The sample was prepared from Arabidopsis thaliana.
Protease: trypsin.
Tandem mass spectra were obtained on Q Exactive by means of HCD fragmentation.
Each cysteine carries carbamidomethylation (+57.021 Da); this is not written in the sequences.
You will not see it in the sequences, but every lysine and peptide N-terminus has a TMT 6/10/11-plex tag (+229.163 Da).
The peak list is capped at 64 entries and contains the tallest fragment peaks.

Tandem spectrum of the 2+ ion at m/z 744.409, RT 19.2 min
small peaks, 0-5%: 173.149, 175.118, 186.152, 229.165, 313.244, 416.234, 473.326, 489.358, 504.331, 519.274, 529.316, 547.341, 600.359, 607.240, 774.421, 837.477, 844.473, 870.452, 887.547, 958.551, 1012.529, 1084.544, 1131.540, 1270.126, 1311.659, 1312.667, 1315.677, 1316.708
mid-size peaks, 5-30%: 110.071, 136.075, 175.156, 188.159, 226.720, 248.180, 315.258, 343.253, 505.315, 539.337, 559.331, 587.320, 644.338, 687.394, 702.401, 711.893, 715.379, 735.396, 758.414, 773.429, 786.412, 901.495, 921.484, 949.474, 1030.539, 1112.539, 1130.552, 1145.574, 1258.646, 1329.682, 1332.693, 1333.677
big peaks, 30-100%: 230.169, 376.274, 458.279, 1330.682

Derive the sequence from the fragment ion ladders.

The precursor m/z of 744.409 at charge 2+ translates to a neutral mass of 1486.803 Da.

The y series goes from the C-terminus, and its starting value is water plus a proton (19.018):
y1 376.274: +357.256 = K(+229.16)
y2 539.337: +163.063 = Y
y3 702.401: +163.064 = Y
y4 773.429: +71.028 = A
y5 844.473: +71.044 = A
y6 901.495: +57.022 = G
y7 1030.539: +129.044 = E
y8 1145.574: +115.035 = D
From the final y ion to the whole peptide (MH+): 342.24 = L/I with the terminal +229.16

Here is the b series, read from the N-terminus and starting from a proton (1.007):
b1 343.253: +342.246 = L/I with the terminal +229.16
b2 458.279: +115.026 = D
b3 587.320: +129.041 = E
b4 644.338: +57.018 = G
b5 715.379: +71.041 = A
b6 786.412: +71.033 = A
b7 949.474: +163.062 = Y
b8 1112.539: +163.065 = Y
From the end of the b ladder to the whole peptide (MH+, less water): 357.26 = K(+229.16)

Match: IDEGAAYYK, calculated mass 1486.807 Da. The masses do not tell L from I, so that choice is not read from the ladders.

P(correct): 99%
Assignments:
ion	m/z
imm Y	136.075
whole tag	230.169
a1	315.258
b1	343.253
y1	376.274
b2	458.279
y2	539.337
a3	559.331
b3	587.320
b4	644.338
a5	687.394
y3	702.401
b5	715.379
parent-H2O 2+	735.396
a6	758.414
y4	773.429
y4 isotope	774.421
b6	786.412
y5	844.473
y6	901.495
a7	921.484
b7	949.474
y7-H2O	1012.529
y7	1030.539
a8	1084.544
b8	1112.539
y8	1145.574